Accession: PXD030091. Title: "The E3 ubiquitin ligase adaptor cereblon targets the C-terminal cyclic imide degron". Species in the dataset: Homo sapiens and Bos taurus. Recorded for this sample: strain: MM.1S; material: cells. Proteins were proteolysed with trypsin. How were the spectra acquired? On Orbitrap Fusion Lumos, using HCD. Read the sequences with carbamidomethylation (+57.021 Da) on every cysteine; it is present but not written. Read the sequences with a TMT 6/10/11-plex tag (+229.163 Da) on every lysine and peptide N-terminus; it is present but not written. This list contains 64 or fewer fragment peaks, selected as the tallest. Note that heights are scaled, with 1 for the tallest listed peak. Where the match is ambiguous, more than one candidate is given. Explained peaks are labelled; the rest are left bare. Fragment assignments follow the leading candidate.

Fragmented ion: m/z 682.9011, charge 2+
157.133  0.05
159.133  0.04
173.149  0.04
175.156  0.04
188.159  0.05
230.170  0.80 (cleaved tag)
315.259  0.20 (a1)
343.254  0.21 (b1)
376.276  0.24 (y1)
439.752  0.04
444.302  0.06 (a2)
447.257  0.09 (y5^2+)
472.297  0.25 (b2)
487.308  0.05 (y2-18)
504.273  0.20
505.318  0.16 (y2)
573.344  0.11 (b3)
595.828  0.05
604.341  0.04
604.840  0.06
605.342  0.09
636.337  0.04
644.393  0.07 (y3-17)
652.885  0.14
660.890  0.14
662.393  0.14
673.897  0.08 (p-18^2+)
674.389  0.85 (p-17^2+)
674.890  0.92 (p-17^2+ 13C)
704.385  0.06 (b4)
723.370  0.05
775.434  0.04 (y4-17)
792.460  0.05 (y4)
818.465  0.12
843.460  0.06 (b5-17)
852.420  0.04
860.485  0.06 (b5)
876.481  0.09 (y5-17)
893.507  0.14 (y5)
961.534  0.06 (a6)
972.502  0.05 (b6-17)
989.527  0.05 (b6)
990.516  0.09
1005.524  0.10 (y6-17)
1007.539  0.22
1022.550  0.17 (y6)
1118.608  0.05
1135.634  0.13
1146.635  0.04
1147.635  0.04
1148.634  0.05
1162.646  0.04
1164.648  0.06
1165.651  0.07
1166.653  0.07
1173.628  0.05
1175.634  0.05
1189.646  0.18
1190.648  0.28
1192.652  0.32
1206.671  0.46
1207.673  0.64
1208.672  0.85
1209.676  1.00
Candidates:
1. IETMREK, probability 99%
Molecular formula: C53[13C]8H107N13[15N]2O17S
Precursor mass error: -1.7 ppm
Matched intensity: 46%
Backbone bonds with an ion: 6 of 6
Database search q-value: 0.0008
Species: Bos taurus
Residues whose order the peaks leave open: none